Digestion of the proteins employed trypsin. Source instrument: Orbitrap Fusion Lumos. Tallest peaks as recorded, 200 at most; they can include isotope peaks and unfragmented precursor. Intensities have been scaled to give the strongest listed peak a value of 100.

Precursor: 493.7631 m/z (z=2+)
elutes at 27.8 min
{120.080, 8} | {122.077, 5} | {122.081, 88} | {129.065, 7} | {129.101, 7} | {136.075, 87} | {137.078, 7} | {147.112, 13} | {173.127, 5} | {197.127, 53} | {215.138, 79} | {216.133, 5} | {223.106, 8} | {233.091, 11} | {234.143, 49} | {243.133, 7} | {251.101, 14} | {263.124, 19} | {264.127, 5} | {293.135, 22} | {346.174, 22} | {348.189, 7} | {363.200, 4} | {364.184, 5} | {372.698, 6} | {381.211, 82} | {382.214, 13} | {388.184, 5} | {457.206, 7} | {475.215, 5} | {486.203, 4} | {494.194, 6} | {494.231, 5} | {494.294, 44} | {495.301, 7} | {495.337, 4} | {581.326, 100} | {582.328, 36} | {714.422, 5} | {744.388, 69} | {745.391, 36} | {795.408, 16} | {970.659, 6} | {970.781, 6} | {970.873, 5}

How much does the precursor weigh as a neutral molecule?
M = (m/z − 1.00728) × 2 = 985.512 Da.

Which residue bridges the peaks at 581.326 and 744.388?
The difference is 163.062, which corresponds to tyrosine (Y), residue mass 163.063.

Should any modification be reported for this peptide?
No reportable modification.

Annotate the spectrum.
imm F (120.080), y1-H2O (129.101), imm Y (136.075), imm Y 13C (137.078), y1 (147.112), a2 (215.138), y2-H2O (216.133), int YS-CO (223.106), int YS-H2O (233.091), y2 (234.143), b2 (243.133), int YS (251.101), int SIF (348.189), y3-H2O (363.200), y3-NH3 (364.184), y6++ (372.698), y3 (381.211), y3 13C (382.214), b3-H2O (388.184), b4-H2O (475.215), y5 (581.326), y5 13C (582.328), y6 (744.388), y6 13C (745.391)

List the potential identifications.
EIYSIFSK, 0.99

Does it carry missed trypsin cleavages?
The peptide contains none.

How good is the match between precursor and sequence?
Theory gives m/z 493.7633; the error is then -0.4 ppm.

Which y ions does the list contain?
y1, y2, y3, y5 and y6.